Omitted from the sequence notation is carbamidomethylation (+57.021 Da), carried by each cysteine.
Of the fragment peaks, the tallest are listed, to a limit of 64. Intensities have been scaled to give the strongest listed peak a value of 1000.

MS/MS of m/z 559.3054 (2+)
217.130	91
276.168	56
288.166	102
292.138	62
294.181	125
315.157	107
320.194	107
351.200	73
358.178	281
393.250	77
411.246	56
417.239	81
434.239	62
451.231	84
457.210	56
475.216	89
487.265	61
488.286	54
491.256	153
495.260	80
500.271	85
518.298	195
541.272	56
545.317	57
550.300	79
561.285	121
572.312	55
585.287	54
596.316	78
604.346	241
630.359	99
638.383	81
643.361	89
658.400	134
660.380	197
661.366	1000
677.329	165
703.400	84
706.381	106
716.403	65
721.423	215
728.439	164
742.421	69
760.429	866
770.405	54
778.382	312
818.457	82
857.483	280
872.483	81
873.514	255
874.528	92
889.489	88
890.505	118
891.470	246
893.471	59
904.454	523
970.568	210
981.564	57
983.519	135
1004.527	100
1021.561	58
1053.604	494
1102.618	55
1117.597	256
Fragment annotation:
- y_6, 661.366
- y_7, 760.429
- b_3, 358.178
- precursor, 1117.597
- y_8, 873.514
- y_5, 604.346
- b_8-CH4SO, 721.423
- y_9, 970.568
- y_4, 491.256
- b_3-CH4SO, 294.181
- y_6-H2O, 643.361
- precursor-H2O(2+), 550.300
- b_4-CH4SO, 393.250
- y_7-H2O, 742.421
- y_3, 434.239
Candidate: M(ox)PLVGLGTWK (50%) or M(ox)PIVGLGTWK (50%)
I/L variants: identical fragment masses.
Measured neutral mass: 1116.596 Da

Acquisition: Organism of origin: Mus musculus. Recorded for this sample: material: sperm from caudal epididymis; time: 8 weeks old; multiplexed genotypes: Tmem232 knockout and wild type. The protease used was trypsin. Recorded on timsTOF Pro. Fragment m/z values are singly charged equivalents where a charge could be assigned, and as recorded otherwise.